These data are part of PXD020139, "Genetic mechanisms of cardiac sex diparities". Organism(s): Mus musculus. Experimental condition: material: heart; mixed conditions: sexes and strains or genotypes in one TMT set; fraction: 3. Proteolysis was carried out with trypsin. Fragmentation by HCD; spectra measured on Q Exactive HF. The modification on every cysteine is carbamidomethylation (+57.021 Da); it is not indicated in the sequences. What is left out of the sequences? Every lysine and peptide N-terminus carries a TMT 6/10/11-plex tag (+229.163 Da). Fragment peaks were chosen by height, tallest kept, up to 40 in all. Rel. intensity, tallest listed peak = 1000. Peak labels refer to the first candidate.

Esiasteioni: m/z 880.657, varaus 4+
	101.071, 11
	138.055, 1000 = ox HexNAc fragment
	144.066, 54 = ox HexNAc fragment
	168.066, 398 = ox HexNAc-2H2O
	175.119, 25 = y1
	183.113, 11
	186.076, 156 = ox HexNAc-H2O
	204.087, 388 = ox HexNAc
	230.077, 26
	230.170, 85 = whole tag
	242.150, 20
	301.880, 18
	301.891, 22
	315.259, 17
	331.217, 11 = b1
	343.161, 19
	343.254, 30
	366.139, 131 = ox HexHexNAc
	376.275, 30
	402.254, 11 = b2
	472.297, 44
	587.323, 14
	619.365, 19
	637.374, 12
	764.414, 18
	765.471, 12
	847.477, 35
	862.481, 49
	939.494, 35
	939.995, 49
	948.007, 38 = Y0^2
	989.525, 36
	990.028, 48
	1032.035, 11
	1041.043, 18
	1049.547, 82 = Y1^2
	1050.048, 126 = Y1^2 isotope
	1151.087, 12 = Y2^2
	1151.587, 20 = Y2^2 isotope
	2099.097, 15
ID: TAN(HexNAc4Hex5)ETSAEAYNLLLR via the M+2 peak, probability 0.90
Mods: an N-glycan of composition HexNAc4Hex5 on N3
Calculated monoisotopic mass: 3516.5815 Da
Intensity explained: 80%
Protein match: Laminin subunit gamma-1 (Lamc1, P02468)
Location: 1201-1215
Organism: Mus musculus
Observed mass: 3518.599 Da (M+2 peak)
Residues whose order the peaks leave open: N3-L14